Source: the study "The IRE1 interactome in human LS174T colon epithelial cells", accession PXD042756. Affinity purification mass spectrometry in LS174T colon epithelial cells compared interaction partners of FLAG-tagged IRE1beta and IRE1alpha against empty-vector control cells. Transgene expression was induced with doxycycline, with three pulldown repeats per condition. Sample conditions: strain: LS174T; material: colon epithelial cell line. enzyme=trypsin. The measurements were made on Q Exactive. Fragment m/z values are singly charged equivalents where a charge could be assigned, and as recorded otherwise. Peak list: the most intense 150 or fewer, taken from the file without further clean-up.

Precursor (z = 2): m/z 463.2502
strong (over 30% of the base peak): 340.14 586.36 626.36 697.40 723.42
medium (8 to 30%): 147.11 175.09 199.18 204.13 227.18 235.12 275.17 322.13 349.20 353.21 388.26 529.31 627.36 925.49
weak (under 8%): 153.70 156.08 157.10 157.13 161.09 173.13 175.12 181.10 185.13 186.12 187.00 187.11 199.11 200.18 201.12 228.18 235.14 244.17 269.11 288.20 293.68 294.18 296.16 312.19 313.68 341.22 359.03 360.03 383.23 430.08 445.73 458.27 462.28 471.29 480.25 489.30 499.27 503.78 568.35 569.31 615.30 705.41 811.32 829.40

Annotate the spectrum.
147.11 (y1) | 204.13 (y2) | 275.17 (y3) | 388.26 (y4) | 489.30 (y5) | 586.36 (y6) | 293.68 (y6++) | 723.42 (y7) | 340.14 (b3) | 186.12 (y2-H2O) | 187.11 (y2-NH3) | 471.29 (y5-H2O) | 568.35 (y6-H2O) | 705.41 (y7-H2O) | 353.21 (y7-H2O++) | 322.13 (b3-H2O) | 175.09 (a2) | 925.49 (precursor) | 157.13 (int(LA-CO)) | 181.10 (int(PT-H2O)) | 185.13 (int(LA)) | 199.11 (int(PT)) | 235.12 (int(HP)) | 269.11 (int(MH)) | 294.18 (int(PTL-H2O)) | 312.19 (int(PTL)) | 383.23 (int(PTLA))

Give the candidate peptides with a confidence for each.
AMHPTLAGK (prob. 99%)

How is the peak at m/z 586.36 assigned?
The m/z 586.36 peak is y6, meaning the last 6 residues (PTLAGK), charge 1+.

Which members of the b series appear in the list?
b3.

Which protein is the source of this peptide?
Polyadenylate-binding protein 1 (PABPC1, P11940), residues 572 to 580 (shared; other genes: 1).